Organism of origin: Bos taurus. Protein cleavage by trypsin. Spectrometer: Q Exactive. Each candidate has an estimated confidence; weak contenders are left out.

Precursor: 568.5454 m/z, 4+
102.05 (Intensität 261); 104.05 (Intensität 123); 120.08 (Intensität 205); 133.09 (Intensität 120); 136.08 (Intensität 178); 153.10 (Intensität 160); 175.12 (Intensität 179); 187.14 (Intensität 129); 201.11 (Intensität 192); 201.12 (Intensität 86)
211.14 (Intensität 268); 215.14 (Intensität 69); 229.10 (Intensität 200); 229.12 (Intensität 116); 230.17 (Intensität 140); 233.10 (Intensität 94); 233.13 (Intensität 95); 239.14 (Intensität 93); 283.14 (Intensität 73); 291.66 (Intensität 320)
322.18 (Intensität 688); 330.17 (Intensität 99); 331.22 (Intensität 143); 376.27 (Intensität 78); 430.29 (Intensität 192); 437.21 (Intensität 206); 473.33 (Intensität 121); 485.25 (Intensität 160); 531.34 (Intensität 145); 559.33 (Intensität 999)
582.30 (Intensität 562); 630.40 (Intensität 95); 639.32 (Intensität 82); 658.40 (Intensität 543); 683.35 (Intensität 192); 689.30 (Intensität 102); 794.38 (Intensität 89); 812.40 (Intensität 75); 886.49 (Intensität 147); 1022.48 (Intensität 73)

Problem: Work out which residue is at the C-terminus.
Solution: R = arginine.

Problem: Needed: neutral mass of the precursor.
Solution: M = (m/z − 1.00728) × 4 = 2270.152 Da.

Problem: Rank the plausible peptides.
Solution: [TMT6plex]-TVEVPMMTLDLETPYFR, very strong

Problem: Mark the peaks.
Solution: 175.12 (y1); 485.25 (y3); 582.30 (y4); 291.66 (y4 2+); 683.35 (y5); 812.40 (y6); 331.22 (b1); 430.29 (b2); 559.33 (b3); 658.40 (b4); 886.49 (b6); 283.14 (y4-NH3 2+); 794.38 (y6-H2O); 531.34 (a3); 630.40 (a4); 187.14 (internal TL-CO); 201.11 (internal PM-CO); 201.12 (internal VE-CO); 215.14 (internal TL); 229.10 (internal PM); 229.12 (internal VE); 233.10 (internal MT); 330.17 (internal TLD); 689.30 (internal PMMTLD); 102.05 (immonium E); 104.05 (immonium M); 120.08 (immonium F); 136.08 (immonium Y); 230.17 (tag ion)